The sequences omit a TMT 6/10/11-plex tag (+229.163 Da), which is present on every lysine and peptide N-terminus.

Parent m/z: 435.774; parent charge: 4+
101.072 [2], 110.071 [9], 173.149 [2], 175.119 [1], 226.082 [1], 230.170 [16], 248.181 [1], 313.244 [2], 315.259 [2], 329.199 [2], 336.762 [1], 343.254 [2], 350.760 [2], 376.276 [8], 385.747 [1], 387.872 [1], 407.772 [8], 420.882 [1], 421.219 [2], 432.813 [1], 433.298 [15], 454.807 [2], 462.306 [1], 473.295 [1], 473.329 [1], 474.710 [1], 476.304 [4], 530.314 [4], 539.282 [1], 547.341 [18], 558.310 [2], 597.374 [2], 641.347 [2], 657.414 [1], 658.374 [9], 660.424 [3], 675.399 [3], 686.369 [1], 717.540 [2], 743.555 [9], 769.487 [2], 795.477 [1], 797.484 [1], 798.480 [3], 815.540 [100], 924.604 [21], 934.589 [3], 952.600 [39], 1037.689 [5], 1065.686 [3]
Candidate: IKDHLQNGK
Reliability: 99%
Other contenders: none
PTMs: only the fixed ones; Chemical formula: C69[13C]12H137N18[15N]3O20; Theoretical neutral mass: 1739.0662 Da; Intensity explained: 81%; Precursor neutral mass: 1739.067 Da; Residues the ladder does not order: none
Peak annotations: 376.276 = y1, 433.298 = y2, 547.341 = y3, 675.399 = y4, 343.254 = b1, 350.760 = b2 2+, 815.540 = b3, 952.600 = b4, 1065.686 = b5, 597.374 = b6 2+, 530.314 = y3-NH3, 658.374 = y4-NH3, 934.589 = b4-H2O, 315.259 = a1, 924.604 = a4, 1037.689 = a5, 473.295 = internal KD, 101.072 = imm(Q), 110.071 = imm(H), 230.170 = intact tag

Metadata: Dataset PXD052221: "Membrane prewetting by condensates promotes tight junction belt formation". The sample was obtained from Canis lupus familiaris. Conditions of this sample: strain: MDCK-II. Peptides were generated by digestion with trypsin. The instrument was Orbitrap Fusion Lumos.